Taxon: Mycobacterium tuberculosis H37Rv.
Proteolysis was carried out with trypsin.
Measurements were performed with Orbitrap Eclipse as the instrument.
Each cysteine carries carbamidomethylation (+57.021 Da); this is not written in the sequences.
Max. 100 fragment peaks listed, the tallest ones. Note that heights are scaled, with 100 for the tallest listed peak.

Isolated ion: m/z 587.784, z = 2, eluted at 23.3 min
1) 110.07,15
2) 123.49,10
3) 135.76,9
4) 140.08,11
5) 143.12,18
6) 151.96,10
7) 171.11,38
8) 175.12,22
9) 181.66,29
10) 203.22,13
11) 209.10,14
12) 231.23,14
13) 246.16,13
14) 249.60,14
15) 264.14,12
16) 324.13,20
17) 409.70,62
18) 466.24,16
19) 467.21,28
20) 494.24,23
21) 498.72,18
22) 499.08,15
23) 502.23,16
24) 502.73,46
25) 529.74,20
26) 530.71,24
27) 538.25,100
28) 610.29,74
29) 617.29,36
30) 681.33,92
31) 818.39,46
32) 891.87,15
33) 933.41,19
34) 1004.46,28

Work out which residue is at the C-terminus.
Residue: arginine (R).

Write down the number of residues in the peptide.
A total of 11 residues.

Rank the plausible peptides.
1. VAADHASNYAR (99%)

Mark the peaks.
110.07 -> imm H | 143.12 -> a2 | 171.11 -> b2 | 175.12 -> y1 | 209.10 -> internal HA | 246.16 -> y2 | 324.13 -> internal ADH | 409.70 -> y7^2 | 466.24 -> a5 | 467.21 -> y8^2 | 494.24 -> b5 | 502.73 -> y9^2 | 529.74 -> y10-17^2 | 538.25 -> y10^2 | 610.29 -> y5 | 681.33 -> y6 | 818.39 -> y7 | 933.41 -> y8 | 1004.46 -> y9

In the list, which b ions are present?
b2 and b5.

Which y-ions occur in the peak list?
y1, y2, y5, y6, y7, y8, y9 and y10.

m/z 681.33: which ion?
The ion y6 gives the peak at m/z 681.33; it corresponds to the last 6 residues (ASNYAR), charge 1+.